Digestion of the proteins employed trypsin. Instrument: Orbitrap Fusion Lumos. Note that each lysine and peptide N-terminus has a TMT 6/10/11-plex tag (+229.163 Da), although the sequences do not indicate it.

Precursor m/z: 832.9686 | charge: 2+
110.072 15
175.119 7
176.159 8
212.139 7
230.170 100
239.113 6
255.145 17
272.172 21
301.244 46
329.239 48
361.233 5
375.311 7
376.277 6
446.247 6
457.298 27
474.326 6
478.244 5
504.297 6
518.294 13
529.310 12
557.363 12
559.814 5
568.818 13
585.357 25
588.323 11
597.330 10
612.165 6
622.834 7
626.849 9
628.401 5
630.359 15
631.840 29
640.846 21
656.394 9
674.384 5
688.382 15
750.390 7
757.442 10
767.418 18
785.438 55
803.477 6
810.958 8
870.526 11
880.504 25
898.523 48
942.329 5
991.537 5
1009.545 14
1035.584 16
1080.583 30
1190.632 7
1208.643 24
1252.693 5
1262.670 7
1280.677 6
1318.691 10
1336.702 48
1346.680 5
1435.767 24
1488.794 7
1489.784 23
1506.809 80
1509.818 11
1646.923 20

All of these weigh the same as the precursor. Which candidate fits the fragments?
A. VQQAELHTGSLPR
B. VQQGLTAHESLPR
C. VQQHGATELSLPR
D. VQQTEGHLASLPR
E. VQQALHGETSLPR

Selected: A, VQQAELHTGSLPR. Number of matched b and y ions: 22 for A, 11 for B, 11 for C, 12 for D and 13 for E.

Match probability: 99%
Interpreted peaks: 175.119 is y1 | 272.172 is y2 | 529.310 is y5 | 630.359 is y6 | 767.418 is y7 | 880.504 is y8 | 1009.545 is y9 | 1080.583 is y10 | 1208.643 is y11 | 1336.702 is y12 | 329.239 is b1 | 457.298 is b2 | 585.357 is b3 | 656.394 is b4 | 785.438 is b5 | 898.523 is b6 | 1035.584 is b7 | 518.294 is b7++ | 568.818 is b8++ | 597.330 is b9++ | 1280.677 is b10 | 640.846 is b10++ | 255.145 is y2-NH3 | 750.390 is y7-NH3 | 991.537 is y9-H2O | 1190.632 is y11-H2O | 1318.691 is y12-H2O | 559.814 is b8-H2O++ | 588.323 is b9-H2O++ | 1262.670 is b10-H2O | 631.840 is b10-H2O++ | 688.382 is b11-H2O++ | 301.244 is a1 | 557.363 is a3 | 628.401 is a4 | 757.442 is a5 | 870.526 is a6 | 1252.693 is a10 | 239.113 is int HT | 110.072 is immonium H | 230.170 is whole tag